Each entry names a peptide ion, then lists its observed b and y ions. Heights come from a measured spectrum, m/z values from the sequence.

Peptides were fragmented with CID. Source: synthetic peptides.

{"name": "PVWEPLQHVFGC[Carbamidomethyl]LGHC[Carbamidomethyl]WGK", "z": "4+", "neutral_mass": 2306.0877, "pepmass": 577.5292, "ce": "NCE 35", "ions": [[197.128,0.10,"b2"],[204.134,0.01,"y2"],[286.474,0.02,"y7+++"],[344.155,0.02,"y5++"],[372.666,0.02,"y6++"],[383.208,0.03,"b3"],[390.214,0.02,"y3"],[407.848,0.01,"y10+++"],[429.208,0.01,"y7++"],[440.871,0.01,"y11+++"],[486.557,0.07,"y12+++"],[494.256,0.08,"b8++"],[509.223,0.02,"y8++"],[512.250,0.11,"b4"],[537.734,0.04,"y9++"],[543.790,0.05,"b9++"],[550.244,0.09,"y4"],[586.624,0.01,"b15+++"],[609.303,0.02,"b5"],[611.268,0.12,"y10++"],[617.324,0.01,"b10++"],[639.968,0.02,"b16+++"],[642.303,0.04,"y16+++"],[660.802,0.09,"y11++"],[687.303,0.04,"y5"],[701.994,0.02,"b17+++"],[704.329,0.80,"y17+++"],[721.001,0.01,"b18+++"],[722.387,0.03,"b6"],[725.850,0.05,"b12++"],[729.332,0.16,"y12++"],[737.352,0.15,"y18+++"],[744.325,0.07,"y6"],[782.392,0.01,"b13++"],[793.361,0.04,"y13++"],[810.903,0.01,"b14++"],[850.446,0.07,"b7"],[857.409,0.01,"y7"],[879.433,0.01,"b15++"],[898.430,1.00,"y15++"],[962.951,0.07,"y16++"],[987.505,0.01,"b8"],[1017.439,0.01,"y8"],[1052.488,0.01,"b17++"],[1055.991,0.01,"y17++"],[1074.461,0.01,"y9"],[1086.573,0.01,"b9"],[1221.529,0.02,"y10"],[1320.598,0.01,"y11"],[1457.656,0.01,"y12"]]}

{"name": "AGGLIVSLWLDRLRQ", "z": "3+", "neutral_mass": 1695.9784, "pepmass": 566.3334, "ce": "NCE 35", "ions": [[186.087,0.01,"b3"],[286.685,0.01,"y4++"],[299.171,0.11,"b4"],[303.178,0.01,"y2"],[344.198,0.01,"y5++"],[400.741,0.01,"y6++"],[412.255,0.12,"b5"],[416.262,0.01,"y3"],[493.780,0.06,"y7++"],[511.324,0.04,"b6"],[550.322,0.05,"y8++"],[572.363,0.01,"y4"],[593.838,0.23,"y9++"],[598.356,0.01,"b7"],[641.369,0.01,"b12++"],[643.372,1.00,"y10++"],[697.911,0.01,"b13++"],[699.914,0.61,"y11++"],[711.440,0.01,"b8"],[756.456,0.07,"y12++"],[775.962,0.02,"b14++"],[784.967,0.27,"y13++"],[800.474,0.01,"y6"],[813.478,0.11,"y14++"],[897.519,0.01,"b9"],[986.553,0.01,"y7"],[1010.603,0.01,"b10"],[1125.630,0.01,"b11"]]}

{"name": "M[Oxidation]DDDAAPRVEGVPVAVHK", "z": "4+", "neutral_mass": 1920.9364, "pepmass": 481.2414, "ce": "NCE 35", "ions": [[147.113,0.01,"y1"],[185.120,0.01,"y5+++"],[192.124,0.01,"y3++"],[227.642,0.01,"y4++"],[263.070,0.03,"b2"],[269.501,0.01,"y8+++"],[277.176,0.01,"y5++"],[284.172,0.02,"y2"],[312.515,0.01,"y9+++"],[325.703,1.00,"y6++"],[375.237,0.01,"y7++"],[378.097,0.02,"b3"],[383.240,0.05,"y3"],[429.923,0.22,"y12+++"],[444.679,0.03,"b8++"],[453.602,0.10,"y13+++"],[454.277,0.36,"y4"],[477.281,0.01,"y14+++"],[493.124,0.09,"b4"],[494.214,0.02,"b9++"],[515.623,0.06,"y15+++"],[517.803,0.03,"y10++"],[553.346,0.11,"y5"],[558.735,0.05,"b10++"],[564.161,0.05,"b5"],[587.246,0.74,"b11++"],[592.308,0.20,"y17+++"],[592.618,0.20,"b17+++"],[595.854,0.03,"y11++"],[635.198,0.08,"b6"],[636.780,0.70,"b12++"],[644.380,0.13,"y12++"],[650.398,0.41,"y6"],[679.899,0.03,"y13++"],[685.306,0.03,"b13++"],[715.417,0.01,"y14++"],[732.250,0.01,"b7"],[749.467,0.01,"y7"],[770.359,0.01,"b15++"],[772.931,0.01,"y15++"],[806.488,0.01,"y8"],[819.893,0.01,"b16++"],[888.352,0.01,"b8"],[888.423,0.01,"b17++"],[987.420,0.01,"b9"],[1034.599,0.01,"y10"],[1173.484,0.02,"b11"],[1272.552,0.01,"b12"]]}

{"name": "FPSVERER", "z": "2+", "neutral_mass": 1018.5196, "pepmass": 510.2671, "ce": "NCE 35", "ions": [[175.119,0.41,"y1"],[245.128,0.17,"b2"],[295.156,0.01,"y4++"],[304.162,0.15,"y2"],[332.160,0.05,"b3"],[344.690,0.07,"y5++"],[358.690,0.01,"b6++"],[388.206,0.88,"y6++"],[423.211,0.02,"b7++"],[431.229,0.04,"b4"],[436.733,1.00,"y7++"],[460.263,0.47,"y3"],[560.271,0.19,"b5"],[589.305,0.09,"y4"],[688.374,0.12,"y5"],[716.373,0.16,"b6"],[775.406,0.22,"y6"],[845.415,0.64,"b7"],[872.458,0.06,"y7"]]}

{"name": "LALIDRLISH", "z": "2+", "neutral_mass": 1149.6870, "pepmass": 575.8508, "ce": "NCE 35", "ions": [[185.128,0.07,"b2"],[243.109,0.38,"y2"],[298.213,0.11,"b3"],[313.193,0.01,"y5++"],[341.716,0.01,"b6++"],[356.193,0.06,"y3"],[398.258,0.02,"b7++"],[411.297,0.04,"b4"],[427.248,0.12,"y7++"],[454.800,0.02,"b8++"],[469.277,0.14,"y4"],[483.790,0.78,"y8++"],[498.316,0.04,"b9++"],[519.309,0.28,"y9++"],[526.324,0.15,"b5"],[625.378,0.27,"y5"],[682.425,0.07,"b6"],[740.405,0.31,"y6"],[795.509,0.16,"b7"],[853.489,0.19,"y7"],[908.593,1.00,"b8"],[966.573,0.13,"y8"],[995.625,0.56,"b9"],[1037.610,0.01,"y9"]]}

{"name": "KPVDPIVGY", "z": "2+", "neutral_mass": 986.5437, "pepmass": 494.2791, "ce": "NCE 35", "ions": [[182.081,0.30,"y1"],[226.155,0.01,"b2"],[239.103,0.64,"y2"],[269.155,0.01,"b5++"],[325.223,0.05,"b3"],[338.171,0.23,"y3"],[375.231,0.04,"b7++"],[403.742,0.09,"b8++"],[440.250,0.14,"b4"],[451.255,0.01,"y4"],[537.303,0.01,"b5"],[548.308,0.12,"y5"],[650.387,0.43,"b6"],[663.335,0.04,"y6"],[749.456,1.00,"b7"],[762.403,0.01,"y7"],[806.477,0.42,"b8"],[859.456,0.01,"y8"]]}

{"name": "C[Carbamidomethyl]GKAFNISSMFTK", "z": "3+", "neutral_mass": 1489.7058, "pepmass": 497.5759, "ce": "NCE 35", "ions": [[147.113,0.01,"y1"],[198.118,0.01,"y3++"],[209.099,0.01,"b4++"],[218.059,0.01,"b2"],[248.160,0.01,"y2"],[282.634,0.01,"b5++"],[307.154,0.01,"y5++"],[339.655,0.14,"b6++"],[346.154,0.01,"b3"],[350.670,0.10,"y6++"],[395.229,0.03,"y3"],[396.197,0.44,"b7++"],[407.212,0.08,"y7++"],[417.191,0.05,"b4"],[439.713,0.21,"b8++"],[483.229,0.04,"b9++"],[526.269,0.07,"y4"],[548.749,0.01,"b10++"],[564.260,0.04,"b5"],[573.287,0.01,"y10++"],[613.301,0.37,"y5"],[637.334,0.04,"y11++"],[665.845,0.01,"y12++"],[672.807,0.02,"b12++"],[678.303,0.28,"b6"],[700.333,1.00,"y6"],[791.387,0.08,"b7"],[813.417,0.06,"y7"],[878.419,0.01,"b8"],[927.460,0.01,"y8"],[965.451,0.01,"b9"],[1096.491,0.01,"b10"],[1145.566,0.01,"y10"]]}